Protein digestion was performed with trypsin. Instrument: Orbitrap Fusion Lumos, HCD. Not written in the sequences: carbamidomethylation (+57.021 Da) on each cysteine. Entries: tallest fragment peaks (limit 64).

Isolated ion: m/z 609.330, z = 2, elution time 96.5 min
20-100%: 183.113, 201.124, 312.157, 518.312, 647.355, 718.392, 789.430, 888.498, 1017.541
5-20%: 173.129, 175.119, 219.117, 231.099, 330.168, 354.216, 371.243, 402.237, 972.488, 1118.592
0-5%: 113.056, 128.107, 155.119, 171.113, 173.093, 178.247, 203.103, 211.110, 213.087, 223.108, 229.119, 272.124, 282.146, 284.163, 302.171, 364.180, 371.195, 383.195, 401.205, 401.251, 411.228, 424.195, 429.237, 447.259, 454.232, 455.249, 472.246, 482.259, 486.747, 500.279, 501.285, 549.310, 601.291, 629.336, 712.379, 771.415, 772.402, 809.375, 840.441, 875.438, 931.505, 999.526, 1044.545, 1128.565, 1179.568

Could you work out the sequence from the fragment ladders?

Charge 2+ and m/z 609.330 put the neutral mass of the precursor at 1216.645 Da.

Stepping through the y ions from the C-terminus, beginning from water plus a proton (19.018):
y1 175.119: +156.101 = R
y3 371.243: +196.124 = a gap that may be P + V (this step gives no order)
y4 518.312: +147.069 = F
y5 647.355: +129.043 = E
y6 718.392: +71.037 = A
y7 789.430: +71.038 = A
y8 888.498: +99.068 = V
y9 1017.541: +129.043 = E
y10 1118.592: +101.051 = T
Intact peptide (MH+) less the final y ion: 99.06 = V

Take a proton (1.007) as the start and read the b series from the N-terminus:
b2 201.124: +200.117 = a gap that may be L/I + S, or T + V (this step gives no order)
b3 330.168: +129.044 = E
b4 429.237: +99.069 = V
b5 500.279: +71.042 = A

Together the steps give VTEVAAEF[gap 196.124]R, with each open stretch written as its mass.

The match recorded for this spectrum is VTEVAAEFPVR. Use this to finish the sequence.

Gap 196.124 -> PV (196.121)
The peptide's calculated mass is 1216.645 Da.

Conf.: high
What each peak is:
789.430,y_7
718.392,y_6
888.498,y_8
1017.541,y_9
312.157,b_3-H2O
518.312,y_4
647.355,y_5
183.113,b_2-H2O
201.124,b_2
330.168,b_3
371.243,y_3
173.129,a_2
231.099,internal TE
1118.592,y_10
354.216,y_3-NH3
175.119,y_1
429.237,b_4
229.119,internal EV
401.205,internal TEVA
213.087,internal TE-H2O
171.113,internal VA
999.526,y_9-H2O
272.124,internal AAE
203.103,internal TE-CO
501.285,y_4-NH3
771.415,y_7-H2O
482.259,b_5-H2O
772.402,y_7-NH3
500.279,b_5
371.195,internal EVAA
411.228,b_4-H2O
302.171,a_3
211.110,internal EV-H2O
Further peaks fit a co-eluting peptide: M[+15.9949]VPYYFPASK (2+, m/z 609.80): y_4 402.237, y_5 549.310, y_7 875.438, y_8 972.488